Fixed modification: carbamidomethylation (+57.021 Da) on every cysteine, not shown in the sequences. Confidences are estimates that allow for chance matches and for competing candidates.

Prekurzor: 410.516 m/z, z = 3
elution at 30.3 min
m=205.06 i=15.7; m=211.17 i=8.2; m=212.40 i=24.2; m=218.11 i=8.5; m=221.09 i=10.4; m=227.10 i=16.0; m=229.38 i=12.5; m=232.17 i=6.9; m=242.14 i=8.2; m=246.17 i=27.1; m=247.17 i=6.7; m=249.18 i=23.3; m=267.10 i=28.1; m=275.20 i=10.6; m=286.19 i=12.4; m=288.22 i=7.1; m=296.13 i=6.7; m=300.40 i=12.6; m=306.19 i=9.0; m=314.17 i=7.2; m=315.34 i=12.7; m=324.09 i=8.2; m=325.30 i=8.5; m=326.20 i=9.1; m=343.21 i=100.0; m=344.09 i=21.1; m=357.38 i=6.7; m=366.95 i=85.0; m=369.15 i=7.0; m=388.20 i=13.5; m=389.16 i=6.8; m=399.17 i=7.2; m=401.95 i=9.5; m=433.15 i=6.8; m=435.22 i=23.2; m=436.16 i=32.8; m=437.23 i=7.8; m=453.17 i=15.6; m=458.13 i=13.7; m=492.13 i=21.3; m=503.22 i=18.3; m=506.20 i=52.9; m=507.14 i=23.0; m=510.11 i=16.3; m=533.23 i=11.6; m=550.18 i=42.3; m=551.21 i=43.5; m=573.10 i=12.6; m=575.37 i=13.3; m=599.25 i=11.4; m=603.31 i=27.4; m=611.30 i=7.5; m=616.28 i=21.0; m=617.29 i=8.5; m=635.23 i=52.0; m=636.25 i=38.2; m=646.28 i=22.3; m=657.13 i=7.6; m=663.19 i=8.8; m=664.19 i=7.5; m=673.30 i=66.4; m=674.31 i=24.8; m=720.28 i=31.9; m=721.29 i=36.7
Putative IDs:
#1 EHWGFDDPAR: 99%
Modifications: none | Monoisotopic mass: 1228.5261 Da | Share of listed intensity explained: 26% | Cleavages seen: 8 of 9 | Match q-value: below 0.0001 | Protein: Arsenate reductase (arsC, P45947) | Residues: 99-108 | Species: Bacillus subtilis | Residues whose order the peaks leave open: A9-R10
Assignments:
mz,ion
246.17,y2
343.21,y3
458.13,y4
720.28,y6
551.21,y9++
267.10,b2
453.17,b3
227.10,b3++
510.11,b4
657.13,b5
326.20,y3-NH3
435.22,b7-H2O++ or b3-H2O

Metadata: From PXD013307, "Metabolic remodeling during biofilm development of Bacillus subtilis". This one is from Bacillus subtilis subsp. subtilis NCIB 3610 = ATCC 6051 = DSM 10. Conditions of this sample: strain: NCIB 3610; material: pellicle biofilm cells; time: 32 h. Digestion enzyme: trypsin. Fragmentation = HCD. Fragment masses are of low resolution, good to about 0.5 m/z.